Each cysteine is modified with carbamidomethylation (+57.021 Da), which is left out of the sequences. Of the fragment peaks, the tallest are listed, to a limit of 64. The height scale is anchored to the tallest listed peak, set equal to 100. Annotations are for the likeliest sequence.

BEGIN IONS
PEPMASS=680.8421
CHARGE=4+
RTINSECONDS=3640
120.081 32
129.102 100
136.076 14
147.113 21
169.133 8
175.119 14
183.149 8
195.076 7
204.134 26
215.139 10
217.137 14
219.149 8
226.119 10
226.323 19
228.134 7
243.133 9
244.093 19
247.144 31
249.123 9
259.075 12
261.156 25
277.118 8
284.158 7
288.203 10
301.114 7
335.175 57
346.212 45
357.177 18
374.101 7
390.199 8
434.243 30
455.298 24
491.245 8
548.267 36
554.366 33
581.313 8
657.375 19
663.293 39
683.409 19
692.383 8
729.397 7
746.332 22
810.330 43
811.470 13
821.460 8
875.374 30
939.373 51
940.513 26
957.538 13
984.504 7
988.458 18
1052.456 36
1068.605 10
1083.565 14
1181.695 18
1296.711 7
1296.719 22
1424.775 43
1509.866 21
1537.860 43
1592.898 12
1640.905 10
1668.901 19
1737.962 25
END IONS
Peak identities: 147.113 = y1; 261.156 = y2; 390.199 = y3; 491.245 = y4; 548.267 = y5; 663.293 = y6; 810.330 = y7; 939.373 = y8; 1052.456 = y9; 455.298 = b4; 554.366 = b5; 683.409 = b6; 811.470 = b7; 940.513 = b8; 1068.605 = b9; 1181.695 = b10; 1296.719 = b11; 1424.775 = b12; 1537.860 = b13; 1668.901 = b14; 129.102 = y1-H2O; 746.332 = y7-CH4SO; 875.374 = y8-CH4SO; 988.458 = y9-CH4SO; 219.149 = b4-H2O^2; 1509.866 = a13; 1640.905 = a14; 215.139 = internal IE-CO; 228.134 = internal LN; 243.133 = internal IE; 244.093 = internal DQ; 357.177 = internal VEQ
Sequences that fit:
  KLNVVEQEKIDQLMIEM[Oxidation]DGTENK | high
Modifications: oxidation on M17 | Elemental formula: C114H194N30O42S2 | Monoisotopic mass: 2719.3408 Da | Explained intensity: 62% | Bonds covered: 19 of 22 | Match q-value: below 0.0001 | Observed mass: 2719.339 Da | Residues whose order the peaks leave open: K1-V4

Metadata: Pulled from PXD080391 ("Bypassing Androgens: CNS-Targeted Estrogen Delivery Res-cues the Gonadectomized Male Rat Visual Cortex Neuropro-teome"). Sample from Rattus norvegicus. Sample details: strain: Brown Norway; material: visual cortex; treatment: orchiectomy. The enzyme used for digestion was trypsin. The mass spectrometer used for acquisition was Orbitrap Exploris 480.